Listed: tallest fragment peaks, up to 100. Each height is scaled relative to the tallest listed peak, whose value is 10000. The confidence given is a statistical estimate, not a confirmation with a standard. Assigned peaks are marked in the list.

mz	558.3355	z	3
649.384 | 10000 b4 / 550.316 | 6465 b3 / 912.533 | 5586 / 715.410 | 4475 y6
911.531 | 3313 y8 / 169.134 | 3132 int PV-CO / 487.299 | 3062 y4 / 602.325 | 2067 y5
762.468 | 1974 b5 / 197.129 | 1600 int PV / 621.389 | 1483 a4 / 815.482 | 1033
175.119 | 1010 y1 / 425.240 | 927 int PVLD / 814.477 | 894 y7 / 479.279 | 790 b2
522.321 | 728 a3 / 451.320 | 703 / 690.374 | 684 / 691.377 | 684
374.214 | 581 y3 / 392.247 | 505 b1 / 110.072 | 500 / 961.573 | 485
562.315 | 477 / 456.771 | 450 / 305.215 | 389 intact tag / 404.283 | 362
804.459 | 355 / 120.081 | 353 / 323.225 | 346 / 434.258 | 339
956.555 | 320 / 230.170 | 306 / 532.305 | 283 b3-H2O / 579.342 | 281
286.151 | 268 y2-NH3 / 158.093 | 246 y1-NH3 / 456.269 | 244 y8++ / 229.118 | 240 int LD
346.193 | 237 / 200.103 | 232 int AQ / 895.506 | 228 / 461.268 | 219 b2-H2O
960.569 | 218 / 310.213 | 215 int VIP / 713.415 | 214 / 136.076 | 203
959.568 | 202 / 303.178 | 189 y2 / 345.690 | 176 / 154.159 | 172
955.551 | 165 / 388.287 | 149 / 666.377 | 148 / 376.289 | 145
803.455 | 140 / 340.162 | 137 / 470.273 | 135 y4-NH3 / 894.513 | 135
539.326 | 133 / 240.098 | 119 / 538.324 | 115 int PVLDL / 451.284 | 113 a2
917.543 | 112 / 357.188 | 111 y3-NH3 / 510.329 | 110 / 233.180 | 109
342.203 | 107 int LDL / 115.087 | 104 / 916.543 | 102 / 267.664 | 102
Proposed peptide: [TMTpro]-SSAVIPVLDLAQR
Posterior probability: 99%
Modifications: a TMTpro tag on the N-terminus; Elemental formula: C68[13C]7H130N18[15N]2O22; Calculated monoisotopic mass: 1671.9844 Da; Intensity explained: 73%; Protein's organism: Python bivittatus; Residues whose order the peaks leave open: none

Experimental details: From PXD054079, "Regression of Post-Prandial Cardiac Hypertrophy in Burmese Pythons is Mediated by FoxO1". The specimen is from Python bivittatus. Conditions of this sample: material: heart ventricle tissue; mixed: pooled feeding timepoints (TMT multiplex). The protein sample was treated with trypsin for digestion. Run on Q Exactive HF-X. Multiply charged fragments may be listed at their singly charged m/z, since the data were charge-deconvoluted.